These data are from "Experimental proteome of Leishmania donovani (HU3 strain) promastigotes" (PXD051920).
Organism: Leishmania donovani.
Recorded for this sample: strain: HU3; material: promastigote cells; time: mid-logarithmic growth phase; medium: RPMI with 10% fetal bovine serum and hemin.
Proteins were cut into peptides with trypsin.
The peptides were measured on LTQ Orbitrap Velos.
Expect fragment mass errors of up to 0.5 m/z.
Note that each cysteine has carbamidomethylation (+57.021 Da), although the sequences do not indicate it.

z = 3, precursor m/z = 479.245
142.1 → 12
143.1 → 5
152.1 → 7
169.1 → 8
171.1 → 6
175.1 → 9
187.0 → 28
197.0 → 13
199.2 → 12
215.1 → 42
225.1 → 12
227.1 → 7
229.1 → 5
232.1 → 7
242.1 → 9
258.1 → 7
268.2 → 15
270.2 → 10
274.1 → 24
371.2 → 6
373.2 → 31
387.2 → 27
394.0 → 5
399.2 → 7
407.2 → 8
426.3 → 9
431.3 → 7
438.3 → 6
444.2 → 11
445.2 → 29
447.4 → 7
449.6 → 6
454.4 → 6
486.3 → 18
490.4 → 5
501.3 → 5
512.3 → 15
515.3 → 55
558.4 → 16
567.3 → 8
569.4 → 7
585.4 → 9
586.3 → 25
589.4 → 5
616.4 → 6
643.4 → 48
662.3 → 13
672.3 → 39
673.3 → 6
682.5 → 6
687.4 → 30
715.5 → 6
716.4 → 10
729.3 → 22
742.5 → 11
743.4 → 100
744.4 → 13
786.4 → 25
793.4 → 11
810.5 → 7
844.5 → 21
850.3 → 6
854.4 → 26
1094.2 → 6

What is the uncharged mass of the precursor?
1434.713 Da, i.e. (m/z − 1.00728) × 3.

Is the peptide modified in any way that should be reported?
No modifications to list.

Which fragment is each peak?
{"y1 +R": 175.1, "y2 +V": 274.1, "y3 +L": 387.2, "y4 +Q": 515.3, "y4++": 258.1, "y5 +A": 586.3, "y6 +G": 643.4, "y8++ +NM": 445.2, "b5": 662.3, "b6 +M": 793.4, "b7 +G": 850.3, "y5-NH3": 569.4}

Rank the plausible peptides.
1) DRFENMGAQLVR | secure

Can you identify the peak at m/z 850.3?
m/z 850.3 corresponds to b7, i.e. the first 7 residues (DRFENMG), charge 1+.

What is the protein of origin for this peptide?
Chaperonin HSP60, mitochondrial (O97130), residues 71 to 82 (not unique: other genes encoding it, 1).

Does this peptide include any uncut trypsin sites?
The sequence shows 1: after R2.